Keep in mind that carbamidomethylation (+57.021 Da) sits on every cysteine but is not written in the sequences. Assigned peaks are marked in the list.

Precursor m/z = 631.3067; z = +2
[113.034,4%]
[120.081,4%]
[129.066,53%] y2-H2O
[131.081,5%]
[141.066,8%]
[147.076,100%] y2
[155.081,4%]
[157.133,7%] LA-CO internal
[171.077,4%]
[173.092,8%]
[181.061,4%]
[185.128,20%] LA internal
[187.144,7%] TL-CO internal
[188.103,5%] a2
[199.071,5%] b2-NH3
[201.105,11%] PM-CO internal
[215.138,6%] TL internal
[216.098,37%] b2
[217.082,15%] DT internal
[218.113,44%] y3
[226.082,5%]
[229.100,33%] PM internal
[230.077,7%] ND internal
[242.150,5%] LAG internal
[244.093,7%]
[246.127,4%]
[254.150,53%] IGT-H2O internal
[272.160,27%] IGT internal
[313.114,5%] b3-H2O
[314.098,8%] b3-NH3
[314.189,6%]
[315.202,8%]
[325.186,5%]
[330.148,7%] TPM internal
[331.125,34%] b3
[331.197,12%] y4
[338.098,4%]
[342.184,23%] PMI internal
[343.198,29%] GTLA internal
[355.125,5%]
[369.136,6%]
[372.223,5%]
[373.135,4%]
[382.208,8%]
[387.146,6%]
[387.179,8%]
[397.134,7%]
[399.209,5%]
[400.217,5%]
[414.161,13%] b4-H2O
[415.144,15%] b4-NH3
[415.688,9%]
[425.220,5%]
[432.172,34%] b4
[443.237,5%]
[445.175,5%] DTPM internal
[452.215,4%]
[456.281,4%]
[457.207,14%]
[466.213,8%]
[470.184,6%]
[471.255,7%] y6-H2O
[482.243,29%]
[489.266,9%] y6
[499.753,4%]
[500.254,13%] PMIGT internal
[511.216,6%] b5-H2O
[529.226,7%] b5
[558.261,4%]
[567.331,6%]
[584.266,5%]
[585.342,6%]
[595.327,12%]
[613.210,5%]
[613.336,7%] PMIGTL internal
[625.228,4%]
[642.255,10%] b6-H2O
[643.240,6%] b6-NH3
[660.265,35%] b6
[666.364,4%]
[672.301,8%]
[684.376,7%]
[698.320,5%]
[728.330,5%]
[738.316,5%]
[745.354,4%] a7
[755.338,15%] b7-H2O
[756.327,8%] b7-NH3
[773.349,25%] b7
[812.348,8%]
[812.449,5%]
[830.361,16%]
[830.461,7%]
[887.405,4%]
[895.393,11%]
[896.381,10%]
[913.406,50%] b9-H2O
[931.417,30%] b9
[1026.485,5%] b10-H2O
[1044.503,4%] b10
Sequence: TNDTPMIGTLAGA
Probability: 99%
Mods: none; Elemental formula: C52H88N14O20S; Monoisotopic mass: 1260.6020 Da; Precursor error: -2.5 ppm; Cleavages seen: 9 of 12; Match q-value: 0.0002; Precursor neutral mass: 1260.599 Da; Termini: one end was not made by the enzyme

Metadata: Protease: trypsin. Fragmentation was carried out by HCD, with Orbitrap Exploris 480 as the instrument.